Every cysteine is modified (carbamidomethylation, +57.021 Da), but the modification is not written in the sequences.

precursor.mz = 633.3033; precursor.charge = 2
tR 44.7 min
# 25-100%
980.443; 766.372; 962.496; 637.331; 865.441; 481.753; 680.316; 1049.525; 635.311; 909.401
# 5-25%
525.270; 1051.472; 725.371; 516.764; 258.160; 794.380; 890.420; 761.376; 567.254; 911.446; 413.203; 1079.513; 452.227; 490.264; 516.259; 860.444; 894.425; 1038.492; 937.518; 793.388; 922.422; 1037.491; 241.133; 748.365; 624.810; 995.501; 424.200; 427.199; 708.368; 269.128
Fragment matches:
y6	766.372
y8	962.496
y5	637.331
y7	865.441
y8++	481.753
y9	1049.525
y9++	525.270
internal ESPV	413.203
y4	490.264
y9-H2O++	516.259
y6-H2O	748.365
Best candidate: SESPVEFDSIR
Confidence: 99%
Theoretical neutral mass: 1264.5935 Da; Explained intensity: 42%; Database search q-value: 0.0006; Protein: Methylosome subunit pICln (EDS130_LOCUS13640, A0A814F8A0); Position in protein: 109-119; Residues the ladder does not order: S1-E2, D8-R11

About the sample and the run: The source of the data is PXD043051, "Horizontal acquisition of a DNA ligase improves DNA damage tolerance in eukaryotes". The sample was sourced from Adineta vaga. Recorded for this sample: material: whole animal soluble protein extract. Digested with trypsin. Measurements were performed with timsTOF Pro as the instrument.